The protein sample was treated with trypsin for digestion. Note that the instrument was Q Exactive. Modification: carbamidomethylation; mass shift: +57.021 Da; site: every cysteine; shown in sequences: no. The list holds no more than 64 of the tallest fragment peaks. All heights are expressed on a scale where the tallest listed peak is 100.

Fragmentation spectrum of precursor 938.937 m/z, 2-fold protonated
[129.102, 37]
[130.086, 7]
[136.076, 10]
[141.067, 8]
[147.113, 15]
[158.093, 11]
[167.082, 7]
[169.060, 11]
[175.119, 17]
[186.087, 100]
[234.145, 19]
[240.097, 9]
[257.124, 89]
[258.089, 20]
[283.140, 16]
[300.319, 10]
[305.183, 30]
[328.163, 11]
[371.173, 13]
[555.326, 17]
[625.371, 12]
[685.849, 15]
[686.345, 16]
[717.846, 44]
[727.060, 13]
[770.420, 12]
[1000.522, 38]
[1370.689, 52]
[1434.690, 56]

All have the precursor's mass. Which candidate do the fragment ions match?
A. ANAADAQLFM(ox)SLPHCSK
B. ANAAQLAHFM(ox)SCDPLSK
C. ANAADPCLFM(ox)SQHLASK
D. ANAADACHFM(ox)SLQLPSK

Answer: C
Matched ions (b and y): 7 for A, 5 for B, 10 for C and 7 for D.

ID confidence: almost certain
Ion assignments: 147.113 = y1+, 234.145 = y2+, 305.183 = y3+, 555.326 = y5+, 770.420 = y7+, 1434.690 = y12+, 717.846 = y12++, 186.087 = b2+, 257.124 = b3+, 328.163 = b4+, 129.102 = y1-H2O+, 130.086 = y1-NH3+, 1000.522 = y9-CH4SO+, 1370.689 = y12-CH4SO+, 685.849 = y12-CH4SO++, 169.060 = b2-NH3+, 240.097 = b3-NH3+, 158.093 = a2+, 258.089 = internal-PC, 371.173 = internal-PCL, 686.345 = y12-CH4SO++ iso1